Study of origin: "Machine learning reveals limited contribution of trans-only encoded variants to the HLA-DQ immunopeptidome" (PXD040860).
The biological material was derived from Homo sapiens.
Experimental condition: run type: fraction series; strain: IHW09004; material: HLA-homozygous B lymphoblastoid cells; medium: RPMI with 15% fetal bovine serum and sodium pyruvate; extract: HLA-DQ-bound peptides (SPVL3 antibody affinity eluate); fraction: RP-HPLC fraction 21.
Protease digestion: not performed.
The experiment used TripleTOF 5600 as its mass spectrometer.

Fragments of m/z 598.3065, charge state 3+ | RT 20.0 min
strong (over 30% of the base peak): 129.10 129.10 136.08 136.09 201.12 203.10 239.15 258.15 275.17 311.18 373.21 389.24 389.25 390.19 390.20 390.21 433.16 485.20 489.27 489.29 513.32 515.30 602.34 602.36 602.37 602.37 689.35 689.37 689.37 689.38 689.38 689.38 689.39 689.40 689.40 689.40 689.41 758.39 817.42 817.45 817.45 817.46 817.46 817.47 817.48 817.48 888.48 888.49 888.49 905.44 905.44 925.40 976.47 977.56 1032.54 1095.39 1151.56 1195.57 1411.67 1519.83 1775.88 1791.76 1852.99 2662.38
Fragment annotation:
y2 +QK: 275.17
y3 +D: 390.20
y4 +V: 489.27
y5 +L: 602.36
y6 +S: 689.38
y8 +GA: 817.45
y9 +A: 888.48
b6: 689.37
b8 +SE: 905.44
b9 +A: 976.47
y1-18: 129.10
y2-17: 258.15
b7-18: 758.39
Imm-Y: 136.08
Assignment: LNQGYLSEAGASLVDQK
Probability: 99%
Mods: none
Molecular formula: C77H125N21O28
Calculated mass: 1791.9003 Da
Mass error: -1.5 ppm
Intensity explained: 25%
Measured neutral mass: 1791.898 Da